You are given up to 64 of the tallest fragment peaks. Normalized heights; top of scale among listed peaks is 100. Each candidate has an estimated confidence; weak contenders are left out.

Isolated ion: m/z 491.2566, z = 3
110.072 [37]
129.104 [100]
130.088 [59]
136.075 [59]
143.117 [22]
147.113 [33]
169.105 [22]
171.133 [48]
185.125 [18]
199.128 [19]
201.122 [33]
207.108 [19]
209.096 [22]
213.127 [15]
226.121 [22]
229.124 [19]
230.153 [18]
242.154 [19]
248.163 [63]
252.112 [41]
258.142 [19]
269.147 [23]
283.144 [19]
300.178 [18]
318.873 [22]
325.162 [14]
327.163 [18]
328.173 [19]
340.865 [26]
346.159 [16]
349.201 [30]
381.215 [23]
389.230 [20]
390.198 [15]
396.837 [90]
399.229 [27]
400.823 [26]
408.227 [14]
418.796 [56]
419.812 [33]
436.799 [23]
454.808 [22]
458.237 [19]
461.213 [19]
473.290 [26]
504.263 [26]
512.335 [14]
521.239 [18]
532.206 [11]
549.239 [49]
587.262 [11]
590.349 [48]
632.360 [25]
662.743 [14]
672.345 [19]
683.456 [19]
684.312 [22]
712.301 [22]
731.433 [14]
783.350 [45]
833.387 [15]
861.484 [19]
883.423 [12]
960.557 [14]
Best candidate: GGHPAEYAVVAATTK
Conf.: very high, 99%
Runners-up: none
Modified residues: none; Precursor error: +0.9 ppm; Backbone bonds with an ion: 7 of 14; Protein: Phosphoenolpyruvate-protein phosphotransferase (Cgl1933, Q8NP83); Position in protein: 103-117; Taxon: Corynebacterium glutamicum; Observed mass: 1470.748 Da
Peak identities: 110.07 immonium H; 129.10 y1-H2O; 130.09 y1-NH3; 136.08 immonium Y; 147.11 y1; 230.15 y2-H2O; 248.16 y2; 252.11 b3; 549.24 b6; 590.35 y6; 684.31 a7; 712.30 b7; 783.35 b8

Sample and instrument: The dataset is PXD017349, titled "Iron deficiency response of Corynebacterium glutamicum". Material from Corynebacterium glutamicum ATCC 13032 was analysed. Sample conditions: strain: ATCC 13032; genotype: wild type; material: cells; medium: glucose minimal medium; time: late exponential phase; treatment: regular iron; dose: 36 µM iron. Proteins were digested with trypsin. The mass spectrometer was TripleTOF 6600.